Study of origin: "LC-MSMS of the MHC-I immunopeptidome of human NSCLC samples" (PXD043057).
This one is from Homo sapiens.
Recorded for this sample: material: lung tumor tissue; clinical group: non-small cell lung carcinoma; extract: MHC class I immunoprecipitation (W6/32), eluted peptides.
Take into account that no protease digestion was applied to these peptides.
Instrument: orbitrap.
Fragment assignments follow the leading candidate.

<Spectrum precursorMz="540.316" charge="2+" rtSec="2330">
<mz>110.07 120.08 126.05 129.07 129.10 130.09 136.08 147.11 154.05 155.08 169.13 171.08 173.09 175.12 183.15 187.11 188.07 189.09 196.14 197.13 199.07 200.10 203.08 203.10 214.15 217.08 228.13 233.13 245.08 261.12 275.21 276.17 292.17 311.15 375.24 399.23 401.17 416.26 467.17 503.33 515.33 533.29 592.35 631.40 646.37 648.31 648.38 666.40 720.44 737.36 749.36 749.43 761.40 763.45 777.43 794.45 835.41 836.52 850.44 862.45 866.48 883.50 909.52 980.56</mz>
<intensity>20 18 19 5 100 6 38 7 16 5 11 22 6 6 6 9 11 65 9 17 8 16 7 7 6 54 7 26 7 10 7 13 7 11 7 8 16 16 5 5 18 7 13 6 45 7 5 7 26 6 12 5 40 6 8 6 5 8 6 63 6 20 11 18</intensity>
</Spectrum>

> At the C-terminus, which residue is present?
A, that is, alanine.

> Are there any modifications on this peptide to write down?
No, none to report.

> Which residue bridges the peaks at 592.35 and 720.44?
The spacing of 128.09 matches lysine (K), whose residue mass is 128.09.

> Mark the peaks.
{"Imm-Y": 136.08, "y6+": 720.44, "y7+": 883.50, "Imm-F": 120.08, "y8+": 980.56, "b2+": 197.13, "y2-H2O+": 200.10, "y5+": 592.35, "a2+": 169.13, "y7-NH3+": 866.48, "b6+": 763.45}

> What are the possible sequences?
VPYKFKVQA - 98%
Likely interfering peptide: SETDMVRQI/2 at m/z 539.76, with b2+ 217.08, y3+ 416.26, y4+ 515.33, y5+ 646.37, y6+ 761.40, y7+ 862.45